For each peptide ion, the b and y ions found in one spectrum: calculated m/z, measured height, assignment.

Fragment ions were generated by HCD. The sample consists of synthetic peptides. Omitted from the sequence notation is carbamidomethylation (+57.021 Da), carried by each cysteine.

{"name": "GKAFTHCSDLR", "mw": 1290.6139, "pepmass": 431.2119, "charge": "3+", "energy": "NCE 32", "mass_to_charge": [288.203, 553.756, 650.293, 394.179, 175.119, 444.703, 186.124, 518.237, 490.262, 787.352, 888.399, 445.203, 502.716, 403.230, 642.336, 257.161, 325.650], "rel": [100, 60, 45, 37, 34, 32, 23, 19, 18, 16, 14, 10, 7, 6, 6, 5, 5], "annotation": ["y2+", "y9++", "y5+", "y6++", "y1+", "y7++", "b2+", "y8++", "y4+", "y6+", "y7+", "b8++", "b9++", "y3+", "b6+", "b3+", "y5++"]}

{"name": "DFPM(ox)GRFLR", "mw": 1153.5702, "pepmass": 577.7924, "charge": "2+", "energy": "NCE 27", "mass_to_charge": [520.279, 175.119, 446.745, 980.466, 435.271, 263.103, 892.482, 648.394, 288.203, 324.701], "rel": [100, 7, 7, 2, 2, 1, 1, 1, 1, 1], "annotation": ["y8++", "y1+", "y7++", "b8+", "y3+", "b2+", "y7+", "y5+", "y2+", "y5++"]}

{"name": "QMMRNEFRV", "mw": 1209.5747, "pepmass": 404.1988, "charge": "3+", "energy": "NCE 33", "mass_to_charge": [476.245, 421.256, 410.725, 541.765, 664.341, 274.187, 550.298, 118.086, 547.248, 547.255, 469.205, 661.291], "rel": [100, 93, 59, 49, 39, 38, 27, 19, 17, 17, 13, 5], "annotation": ["y7++", "y3+", "y6++", "y8++", "y5+", "y2+", "y4+", "y1+", "b4+", "b8++", "b7++", "b5+"]}

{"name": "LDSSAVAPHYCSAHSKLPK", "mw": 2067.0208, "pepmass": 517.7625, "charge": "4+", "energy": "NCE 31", "mass_to_charge": [712.859, 229.118, 748.377, 244.166, 797.912, 833.430, 475.575, 664.332, 555.956, 584.966, 499.254, 613.977, 876.946, 532.277, 357.250, 595.803, 572.377, 443.224, 1190.599, 316.150, 652.320, 147.113, 355.221, 1027.535, 709.436, 514.271, 474.219, 573.288, 485.345, 1424.710, 867.505, 644.325, 856.396, 878.437, 1327.658, 641.312, 286.692, 390.740], "rel": [100, 66, 61, 50, 37, 29, 28, 27, 20, 17, 17, 16, 15, 14, 10, 8, 8, 7, 6, 6, 6, 6, 5, 4, 4, 3, 3, 3, 2, 2, 2, 2, 1, 1, 1, 1, 1, 1], "annotation": ["y12++", "b2+", "y13++", "y2+", "y14++", "y15++", "y12+++", "y11++", "y15+++", "y16+++", "y13+++", "y17+++", "y16++", "y14+++", "y3+", "y10++", "y5+", "y11+++", "y10+", "b3+", "y18+++", "y1+", "y6++", "y9+", "y6+", "y9++", "b5+", "b6+", "y4+", "y12+", "y8+", "b7+", "b16++", "b9+", "y11+", "b18+++", "y5++", "y7++"]}

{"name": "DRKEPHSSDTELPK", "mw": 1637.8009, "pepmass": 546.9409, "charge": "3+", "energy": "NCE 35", "mass_to_charge": [244.166, 147.113, 641.787, 529.273, 698.329, 382.196, 526.741, 876.431, 555.775, 684.344, 577.265, 763.385, 587.340, 469.228, 357.250, 425.712, 400.230], "rel": [100, 79, 69, 35, 32, 30, 21, 17, 17, 15, 13, 9, 9, 8, 7, 7, 6], "annotation": ["y2+", "y1+", "b11++", "b4+", "b12++", "b6++", "b9++", "y8+", "y10++", "y12++", "b10++", "b6+", "y5+", "b8++", "y3+", "b7++", "b3+"]}